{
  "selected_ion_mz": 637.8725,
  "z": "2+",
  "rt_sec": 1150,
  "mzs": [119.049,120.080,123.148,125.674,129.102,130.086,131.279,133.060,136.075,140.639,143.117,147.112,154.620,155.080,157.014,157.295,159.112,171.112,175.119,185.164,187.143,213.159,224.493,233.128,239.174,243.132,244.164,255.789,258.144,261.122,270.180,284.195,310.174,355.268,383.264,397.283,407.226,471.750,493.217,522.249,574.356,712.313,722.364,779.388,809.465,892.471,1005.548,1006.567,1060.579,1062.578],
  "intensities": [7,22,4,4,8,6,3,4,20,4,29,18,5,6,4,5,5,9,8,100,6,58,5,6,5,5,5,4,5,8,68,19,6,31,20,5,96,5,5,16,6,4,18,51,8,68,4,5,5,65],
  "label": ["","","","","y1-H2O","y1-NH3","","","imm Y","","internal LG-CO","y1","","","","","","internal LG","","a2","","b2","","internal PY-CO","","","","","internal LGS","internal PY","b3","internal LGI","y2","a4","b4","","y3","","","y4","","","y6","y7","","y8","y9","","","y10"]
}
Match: VLGILGSLDPYK
Est. probability: 0.99
Elemental formula: C60H99N13O17 | Share of listed intensity explained: 83% | Backbone bonds with an ion: 9 of 11 | Source protein: Serine/threonine-protein kinase tor (tor, Q86C65) | Position in protein: 773-784 | Taxon: Dictyostelium discoideum | Neutral mass: 1273.730 Da | Residues whose order the peaks leave open: V1-L2, S7-L8

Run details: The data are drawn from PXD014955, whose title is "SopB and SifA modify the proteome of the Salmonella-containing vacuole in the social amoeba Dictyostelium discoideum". The study covers Dictyostelium discoideum and Salmonella enterica subsp. enterica serovar Typhimurium str. 14028S. Recorded for this sample: fraction: gel slice 2. Digestion: trypsin. The instrument was Q Exactive, and the fragmentation method was HCD.